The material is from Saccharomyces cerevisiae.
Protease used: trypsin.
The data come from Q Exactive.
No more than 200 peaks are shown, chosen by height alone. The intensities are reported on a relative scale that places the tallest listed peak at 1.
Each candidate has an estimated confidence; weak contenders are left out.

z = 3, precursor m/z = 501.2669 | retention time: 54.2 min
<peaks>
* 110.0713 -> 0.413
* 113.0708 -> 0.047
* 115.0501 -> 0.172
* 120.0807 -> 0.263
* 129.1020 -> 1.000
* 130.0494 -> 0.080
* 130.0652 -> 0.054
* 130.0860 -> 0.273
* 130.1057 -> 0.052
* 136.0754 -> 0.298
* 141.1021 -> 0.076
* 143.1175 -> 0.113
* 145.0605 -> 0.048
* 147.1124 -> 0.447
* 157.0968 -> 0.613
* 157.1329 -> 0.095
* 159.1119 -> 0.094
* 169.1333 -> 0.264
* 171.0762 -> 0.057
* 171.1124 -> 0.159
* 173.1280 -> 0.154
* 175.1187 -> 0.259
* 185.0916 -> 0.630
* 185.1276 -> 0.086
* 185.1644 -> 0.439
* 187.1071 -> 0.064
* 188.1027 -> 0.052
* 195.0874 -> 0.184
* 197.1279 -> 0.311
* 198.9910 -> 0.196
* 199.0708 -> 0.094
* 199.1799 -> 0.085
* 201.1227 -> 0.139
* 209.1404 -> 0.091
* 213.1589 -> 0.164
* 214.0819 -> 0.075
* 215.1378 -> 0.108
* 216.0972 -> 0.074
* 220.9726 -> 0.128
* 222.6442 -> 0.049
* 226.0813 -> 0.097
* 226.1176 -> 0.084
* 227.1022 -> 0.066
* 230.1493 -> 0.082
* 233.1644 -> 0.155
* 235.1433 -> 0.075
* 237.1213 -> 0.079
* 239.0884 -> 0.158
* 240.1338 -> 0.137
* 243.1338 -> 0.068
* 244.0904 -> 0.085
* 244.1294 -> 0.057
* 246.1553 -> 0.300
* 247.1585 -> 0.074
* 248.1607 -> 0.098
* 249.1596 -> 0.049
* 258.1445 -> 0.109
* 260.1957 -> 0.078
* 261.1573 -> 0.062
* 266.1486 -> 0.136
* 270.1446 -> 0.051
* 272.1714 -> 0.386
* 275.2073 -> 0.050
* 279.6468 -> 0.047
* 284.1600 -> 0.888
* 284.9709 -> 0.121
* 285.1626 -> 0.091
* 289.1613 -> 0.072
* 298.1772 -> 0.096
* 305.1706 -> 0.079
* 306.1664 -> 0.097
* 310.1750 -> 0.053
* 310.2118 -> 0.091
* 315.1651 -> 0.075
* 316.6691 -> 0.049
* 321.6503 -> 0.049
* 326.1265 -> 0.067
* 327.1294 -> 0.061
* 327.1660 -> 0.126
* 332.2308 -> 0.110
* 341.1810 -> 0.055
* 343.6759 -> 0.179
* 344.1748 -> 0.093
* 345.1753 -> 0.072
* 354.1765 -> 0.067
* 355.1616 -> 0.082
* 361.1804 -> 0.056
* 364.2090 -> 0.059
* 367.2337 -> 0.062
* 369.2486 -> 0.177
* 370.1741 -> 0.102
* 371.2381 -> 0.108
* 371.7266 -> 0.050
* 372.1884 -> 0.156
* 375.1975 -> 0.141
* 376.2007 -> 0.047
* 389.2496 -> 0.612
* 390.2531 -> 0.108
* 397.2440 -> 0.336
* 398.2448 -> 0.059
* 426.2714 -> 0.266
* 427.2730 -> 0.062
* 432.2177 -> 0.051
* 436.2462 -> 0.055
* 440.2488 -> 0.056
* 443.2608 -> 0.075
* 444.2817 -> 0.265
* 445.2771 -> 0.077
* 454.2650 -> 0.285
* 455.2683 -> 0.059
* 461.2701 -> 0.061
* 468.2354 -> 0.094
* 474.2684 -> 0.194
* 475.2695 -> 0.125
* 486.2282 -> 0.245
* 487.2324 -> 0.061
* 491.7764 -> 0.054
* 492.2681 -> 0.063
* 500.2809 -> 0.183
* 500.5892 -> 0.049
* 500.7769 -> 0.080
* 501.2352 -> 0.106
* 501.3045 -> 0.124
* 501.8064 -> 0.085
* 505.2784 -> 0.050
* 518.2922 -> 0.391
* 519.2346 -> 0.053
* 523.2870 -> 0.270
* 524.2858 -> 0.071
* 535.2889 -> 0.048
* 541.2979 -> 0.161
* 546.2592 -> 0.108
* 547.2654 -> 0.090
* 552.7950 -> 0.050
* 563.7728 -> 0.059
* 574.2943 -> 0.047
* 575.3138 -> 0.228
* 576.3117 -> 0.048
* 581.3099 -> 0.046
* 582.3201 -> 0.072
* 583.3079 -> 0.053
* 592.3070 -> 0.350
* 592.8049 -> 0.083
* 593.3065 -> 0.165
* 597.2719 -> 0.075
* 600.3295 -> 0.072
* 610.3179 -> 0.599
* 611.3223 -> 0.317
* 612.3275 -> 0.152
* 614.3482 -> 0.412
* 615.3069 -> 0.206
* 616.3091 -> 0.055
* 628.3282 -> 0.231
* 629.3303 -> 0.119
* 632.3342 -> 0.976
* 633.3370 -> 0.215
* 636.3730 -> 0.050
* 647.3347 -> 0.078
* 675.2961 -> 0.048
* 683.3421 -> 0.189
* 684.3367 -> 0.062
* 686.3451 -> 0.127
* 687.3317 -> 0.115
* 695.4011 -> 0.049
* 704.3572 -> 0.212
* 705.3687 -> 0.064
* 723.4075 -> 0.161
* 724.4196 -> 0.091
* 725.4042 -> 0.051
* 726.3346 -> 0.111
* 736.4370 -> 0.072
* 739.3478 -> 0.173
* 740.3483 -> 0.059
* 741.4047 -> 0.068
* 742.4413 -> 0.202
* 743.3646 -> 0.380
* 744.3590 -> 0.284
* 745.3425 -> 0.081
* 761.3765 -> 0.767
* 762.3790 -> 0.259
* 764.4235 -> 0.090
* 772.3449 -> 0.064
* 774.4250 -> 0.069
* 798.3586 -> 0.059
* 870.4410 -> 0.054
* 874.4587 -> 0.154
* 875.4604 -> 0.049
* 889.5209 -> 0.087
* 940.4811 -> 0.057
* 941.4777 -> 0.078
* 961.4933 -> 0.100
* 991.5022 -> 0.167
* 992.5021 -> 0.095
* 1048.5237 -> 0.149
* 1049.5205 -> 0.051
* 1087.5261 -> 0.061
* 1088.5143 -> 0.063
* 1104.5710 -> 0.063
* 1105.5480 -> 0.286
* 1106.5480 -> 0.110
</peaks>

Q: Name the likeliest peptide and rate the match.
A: SPVIGSSLENEK[+114.0429]K 0.85

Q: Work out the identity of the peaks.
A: y1-H2O+ (129.1020) | y4+ (632.3342) | b3+ (284.1600) | y5+ (761.3765) | b2+ (185.0916) | a2+ (157.0968) | y2+ (389.2496) | b7-H2O+ (610.3179) | y1+ (147.1124) | internal-VI-CO (185.1644) | y3+ (518.2922) | y5-H2O+ (743.3646) | b4+ (397.2440) | b7-H2O+ 13C (611.3223) | internal-PV (197.1279) | y9+ (1105.5480) | b5+ (454.2650) | y1-NH3+ (130.0860) | b6-H2O+ (523.2870) | a5+ (426.2714) | internal-PV-CO (169.1333) | y5+ 13C (762.3790) | internal-NEK[+114.0429] (486.2282) | b7+ (628.3282) | y4+ 13C (633.3370) | y4-NH3+ (615.3069) | y3-H2O+ (500.2809) | a4+ (369.2486) | internal-VI (213.1589) | b6+ (541.2979) | b8-H2O+ (723.4075) | internal-IG (171.1124) | y5-H2O++ (372.1884) | y6+ (874.4587) | internal-SL-CO (173.1280) | b7-H2O+ 13C2 (612.3275) | y8+ (1048.5237) | internal-SL (201.1227) | internal-IGS-H2O (240.1338) | b3-H2O+ (266.1486) | b7+ 13C (629.3303) | internal-IG-CO (143.1175) | y9+ 13C (1106.5480) | internal-IGS (258.1445) | internal-LE-CO (215.1378) | y2-H2O+ (371.2381) | y2+ 13C (390.2531) | y7+ (961.4933) | internal-EN-H2O (226.0813) | internal-PVI (310.2118) | b3+ 13C (285.1626) | internal-EN (244.0904) | internal-EN-CO (216.0972) | a7+ (600.3295) | internal-IGSS (345.1753) | b6-H2O+ 13C (524.2858) | internal-LE (243.1338) | y9-NH3+ (1088.5143) | a5+ 13C (427.2730) | internal-PVIG (367.2337) | y9-H2O+ (1087.5261) | internal-NEK[+114.0429] 13C (487.2324) | b5+ 13C (455.2683) | b4+ 13C (398.2448) | y4-NH3+ 13C (616.3091) | y8+ 13C (1049.5205) | y4++ (316.6691) | y6+ 13C (875.4604) | internal-GS (145.0605)

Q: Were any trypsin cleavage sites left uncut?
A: No missed sites.

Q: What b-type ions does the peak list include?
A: b2, b3, b4, b5, b6 and b7.